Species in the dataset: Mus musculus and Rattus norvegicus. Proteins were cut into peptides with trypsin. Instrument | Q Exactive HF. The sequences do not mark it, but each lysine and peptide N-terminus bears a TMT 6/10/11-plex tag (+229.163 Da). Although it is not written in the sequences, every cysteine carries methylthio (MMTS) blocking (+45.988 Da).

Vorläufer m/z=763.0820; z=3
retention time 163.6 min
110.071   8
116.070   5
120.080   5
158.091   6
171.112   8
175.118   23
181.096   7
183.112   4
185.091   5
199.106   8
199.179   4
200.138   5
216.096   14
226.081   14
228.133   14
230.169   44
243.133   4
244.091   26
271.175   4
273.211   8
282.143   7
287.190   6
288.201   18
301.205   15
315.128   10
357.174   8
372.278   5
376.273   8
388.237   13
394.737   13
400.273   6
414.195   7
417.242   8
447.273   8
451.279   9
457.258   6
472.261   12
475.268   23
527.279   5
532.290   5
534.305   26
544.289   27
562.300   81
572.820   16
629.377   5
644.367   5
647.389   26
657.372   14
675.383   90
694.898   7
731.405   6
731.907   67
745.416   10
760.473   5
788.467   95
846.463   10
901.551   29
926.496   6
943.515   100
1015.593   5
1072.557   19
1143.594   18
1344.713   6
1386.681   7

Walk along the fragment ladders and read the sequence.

The neutral mass calculated from the precursor m/z 763.0820 and charge 3+ is 2286.224 Da.

y ladder (C-terminus first), start = water + proton (19.018):
y1 175.118: +156.100 = R
y2 288.201: +113.083 = L/I
y3 417.242: +129.041 = maybe E
y5 644.367: +227.125 = a mass that would fit A + R, or L/I + N, or Q + V
y6 745.416: +101.049 = T
y7 846.463: +101.047 = T
y8 943.515: +97.052 = P
y9 1072.557: +129.042 = E
y10 1143.594: +71.037 = A
y12 1386.681: +243.087 = a mass that would fit D + Q, or E + N, or G + W
From the end of the y ladder to the whole peptide (MH+): 900.55 = a stretch that the mass alone does not identify

b ions in order from the N-terminus, measured from a proton (1.007):
b1 301.205: +300.198 = A with the terminal +229.16
b2 388.237: +87.032 = S
b3 475.268: +87.031 = S
b4 562.300: +87.032 = S
b5 675.383: +113.083 = L/I
b6 788.467: +113.084 = L/I
b7 901.551: +113.084 = L/I
b8 1015.593: +114.042 = N
b? 1344.713: +329.120 = a stretch that the mass alone does not identify

Between the cleavages of b 1015.593 and y 1143.594, by the precursor mass: 129.05 = E

Result: ASSSLLLNEAEPTT{227.125}{129.041}LR, incomplete where a mass is shown. L stands for leucine or isoleucine, which have the same mass.

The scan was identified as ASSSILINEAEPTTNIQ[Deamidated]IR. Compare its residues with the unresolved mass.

227.125: NI, 227.127 by calculation
129.041: Q[Deamidated], 129.043 by calculation
Its calculated mass is 2286.227 Da, and the precursor gives 2286.224.

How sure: 98%
Identified fragments: 175.118 is y1, 288.201 is y2, 417.242 is y3, 644.367 is y5, 745.416 is y6, 846.463 is y7, 943.515 is y8, 472.261 is y8^2, 1072.557 is y9, 1143.594 is y10, 1386.681 is y12, 301.205 is b1, 388.237 is b2, 475.268 is b3, 562.300 is b4, 675.383 is b5, 788.467 is b6, 901.551 is b7, 1015.593 is b8, 1344.713 is b11, 158.091 is y1-NH3, 271.175 is y2-NH3, 926.496 is y8-NH3, 457.258 is b3-H2O, 544.289 is b4-H2O, 657.372 is b5-H2O, 273.211 is a1, 447.273 is a3, 534.305 is a4, 647.389 is a5, 760.473 is a6, 171.112 is internal-PT-CO, 181.096 is internal-PT-H2O, 199.106 is internal-PT, 200.138 is internal-IN-CO, 216.096 is internal-TN, 226.081 is internal-NE-H2O, 228.133 is internal-IN, 243.133 is internal-IQ[Deamidated], 244.091 is internal-NE, 315.128 is internal-NEA, 357.174 is internal-INE, 414.195 is internal-PTTN, 527.279 is internal-PTTNI, 230.169 is intact tag